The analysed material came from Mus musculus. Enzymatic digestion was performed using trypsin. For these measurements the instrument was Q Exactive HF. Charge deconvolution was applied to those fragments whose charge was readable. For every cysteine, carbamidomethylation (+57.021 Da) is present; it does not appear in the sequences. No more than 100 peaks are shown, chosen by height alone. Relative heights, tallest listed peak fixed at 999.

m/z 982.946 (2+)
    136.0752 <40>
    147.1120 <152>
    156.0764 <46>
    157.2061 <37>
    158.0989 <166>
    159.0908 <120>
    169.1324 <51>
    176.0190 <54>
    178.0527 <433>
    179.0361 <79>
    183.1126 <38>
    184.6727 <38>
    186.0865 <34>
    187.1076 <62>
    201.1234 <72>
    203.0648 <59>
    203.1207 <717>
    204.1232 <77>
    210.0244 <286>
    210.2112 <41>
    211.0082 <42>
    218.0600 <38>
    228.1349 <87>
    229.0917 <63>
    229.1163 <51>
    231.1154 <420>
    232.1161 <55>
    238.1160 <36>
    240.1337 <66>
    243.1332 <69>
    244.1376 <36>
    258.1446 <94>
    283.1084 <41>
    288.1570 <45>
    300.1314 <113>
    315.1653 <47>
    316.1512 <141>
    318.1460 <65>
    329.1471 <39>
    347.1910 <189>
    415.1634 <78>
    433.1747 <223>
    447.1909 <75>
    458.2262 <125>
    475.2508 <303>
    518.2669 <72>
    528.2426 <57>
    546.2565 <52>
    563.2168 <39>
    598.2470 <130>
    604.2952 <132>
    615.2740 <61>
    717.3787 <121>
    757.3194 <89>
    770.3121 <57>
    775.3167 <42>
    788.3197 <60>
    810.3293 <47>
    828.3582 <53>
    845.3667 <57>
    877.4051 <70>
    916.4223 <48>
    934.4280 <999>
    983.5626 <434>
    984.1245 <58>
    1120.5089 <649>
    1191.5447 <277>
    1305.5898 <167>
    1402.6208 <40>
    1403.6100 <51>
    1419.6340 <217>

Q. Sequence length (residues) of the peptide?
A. The peptide is 17 residues long.

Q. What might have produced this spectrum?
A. MVSDINNAWGCLEQAEK (confidence 99%)

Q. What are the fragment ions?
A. 934.4280 -> y8; 203.1207 -> a2; 1120.5089 -> y9; 231.1154 -> b2; 475.2508 -> y4; 1191.5447 -> y10; 433.1747 -> b4; 1419.6340 -> y12; 347.1910 -> y3; 1305.5898 -> y11; 147.1120 -> y1; 316.1512 -> SDI internal; 604.2952 -> y5; 458.2262 -> y4-NH3; 717.3787 -> y6; 159.0908 -> immonium W; 300.1314 -> b3-H2O; 258.1446 -> y2-H2O; 757.3194 -> b7-NH3; 228.1349 -> IN internal; 415.1634 -> b4-H2O; 204.1232 -> a2 isotope; 518.2669 -> a5; 201.1234 -> DI-CO internal; 877.4051 -> y7; 243.1332 -> LE internal; 318.1460 -> b3; 229.0917 -> NN internal; 187.1076 -> VS internal; 203.0648 -> SD internal; 528.2426 -> b5-H2O; 232.1161 -> b2 isotope; 828.3582 -> b8-NH3; 546.2565 -> b5; 229.1163 -> DI internal; 916.4223 -> y8-H2O; 1402.6208 -> y12-NH3; 329.1471 -> EQA internal; 218.0600 -> GC internal; 186.0865 -> NA internal

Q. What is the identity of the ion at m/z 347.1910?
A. Ion y3 is the peak at m/z 347.1910: the last 3 residues (AEK), charge 1+.

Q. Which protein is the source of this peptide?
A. Alpha-actinin-1 (Actn1, Q7TPR4), residues 360 to 376.